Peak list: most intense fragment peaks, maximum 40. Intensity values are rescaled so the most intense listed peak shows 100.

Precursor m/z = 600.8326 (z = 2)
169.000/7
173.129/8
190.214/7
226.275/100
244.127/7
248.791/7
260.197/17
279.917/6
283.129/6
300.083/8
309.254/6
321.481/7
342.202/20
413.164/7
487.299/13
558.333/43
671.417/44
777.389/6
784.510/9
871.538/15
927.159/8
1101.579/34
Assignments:
487.30: y_5
558.33: y_6 +A
671.42: y_7 +L
784.51: y_8 +L
871.54: y_9 +S
1101.58: y_11 +DD
Peptide: VDDSLLAAGLAR
Confidence in the match: 0.99
Not ruled out: none found
Chemical formula: C51H89N15O18; Intensity explained: 41%; Cleavages seen: 6 of 11; Protein: isoleucine--tRNA ligase (CHLRE_16g651750v5, A8J9F3); Species: Chlamydomonas reinhardtii; Precursor neutral mass: 1199.651 Da

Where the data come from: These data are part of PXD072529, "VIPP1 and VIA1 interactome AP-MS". Species listed for the study: Synechocystis sp. PCC 6803 and Chlamydomonas reinhardtii. Sample conditions: extract: co-immunoprecipitation eluate, in-gel trypsin digest. Protein digestion was performed with trypsin. Precursor fragmentation: HCD.